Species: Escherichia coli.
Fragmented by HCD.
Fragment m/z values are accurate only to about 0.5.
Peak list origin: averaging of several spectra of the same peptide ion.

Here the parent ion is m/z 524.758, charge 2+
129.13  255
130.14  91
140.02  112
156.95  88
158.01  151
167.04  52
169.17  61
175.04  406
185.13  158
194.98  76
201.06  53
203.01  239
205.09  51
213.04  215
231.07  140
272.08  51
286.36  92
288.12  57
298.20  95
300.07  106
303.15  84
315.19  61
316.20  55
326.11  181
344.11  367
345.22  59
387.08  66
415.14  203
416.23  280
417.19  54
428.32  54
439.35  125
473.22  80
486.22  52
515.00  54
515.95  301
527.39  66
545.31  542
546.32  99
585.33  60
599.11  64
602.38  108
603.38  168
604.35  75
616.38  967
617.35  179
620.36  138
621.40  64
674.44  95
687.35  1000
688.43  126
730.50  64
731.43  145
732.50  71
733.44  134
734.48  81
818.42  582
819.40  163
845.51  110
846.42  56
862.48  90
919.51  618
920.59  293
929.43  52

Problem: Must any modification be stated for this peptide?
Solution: No reportable modification.

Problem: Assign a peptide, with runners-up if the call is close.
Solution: ETMAAELQR
Probability correct: 99%
Runners-up: none close

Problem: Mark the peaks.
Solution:
mz,ion
687.35,y6
616.38,y5
919.51,y8
818.42,y7
545.31,y4
175.04,y1
344.11,b3-H2O or y6^2
515.95,p-H2O^2
920.59,y8 iso1
416.23,y3
203.01,a2
213.04,b2-H2O
415.14,b4-H2O
617.35,y5 iso1
819.40,y7 iso1
158.01,y1-NH3
231.07,b2
688.43,y6 iso1
546.32,y4 iso1
303.15,y2
527.39,y4-H2O
417.19,y3 iso1
486.22,b5-H2O

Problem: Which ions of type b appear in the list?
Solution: b2.

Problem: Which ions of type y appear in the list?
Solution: y1, y2, y3, y4, y5, y6, y7 and y8.

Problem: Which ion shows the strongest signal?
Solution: Peak m/z 687.35 -> y6: the last 6 residues (AAELQR), charge 1+.

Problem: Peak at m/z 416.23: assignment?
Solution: m/z 416.23 is due to y3, that is, the last 3 residues (LQR), charge 1+.